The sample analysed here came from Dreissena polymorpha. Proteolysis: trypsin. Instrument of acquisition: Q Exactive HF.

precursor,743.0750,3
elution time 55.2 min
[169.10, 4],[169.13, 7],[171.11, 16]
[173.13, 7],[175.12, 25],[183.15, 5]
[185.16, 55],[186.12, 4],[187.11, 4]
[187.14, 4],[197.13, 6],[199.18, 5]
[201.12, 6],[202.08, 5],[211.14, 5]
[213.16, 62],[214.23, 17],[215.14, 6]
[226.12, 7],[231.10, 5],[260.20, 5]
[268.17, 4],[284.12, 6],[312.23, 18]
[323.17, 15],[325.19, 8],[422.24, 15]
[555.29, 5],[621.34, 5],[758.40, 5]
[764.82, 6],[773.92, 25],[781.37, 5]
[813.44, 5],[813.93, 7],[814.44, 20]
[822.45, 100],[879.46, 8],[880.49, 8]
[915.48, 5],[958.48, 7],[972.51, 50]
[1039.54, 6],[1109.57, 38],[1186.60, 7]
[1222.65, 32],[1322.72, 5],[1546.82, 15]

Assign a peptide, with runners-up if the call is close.
LVVASNPPQVLHGTGPTLEAAR
Estimated probability: 99%
Runners-up: nothing close

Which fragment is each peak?
y1 (175.12) | y8 (814.44) | y9 (915.48) | y10 (972.51) | y11 (1109.57) | y11²⁺ (555.29) | y12 (1222.65) | y15 (1546.82) | y15²⁺ (773.92) | y16²⁺ (822.45) | y17²⁺ (879.46) | b2 (213.16) | b3 (312.23) | y16-H2O²⁺ (813.44) | y16-NH3²⁺ (813.93) | a2 (185.16) | internal VA (171.11) | internal TL-CO (187.14) | internal TL-H2O (197.13) | internal SN (202.08) | internal TL (215.14) | internal PQ (226.12) | internal PPQ (323.17) | internal PQV (325.19) | internal PPQV (422.24)

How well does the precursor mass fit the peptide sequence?
The deviation from the calculated m/z of 743.0780 is -4.0 ppm.

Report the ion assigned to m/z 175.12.
Assignment for m/z 175.12: y1, i.e. the last residue (R), charge 1+.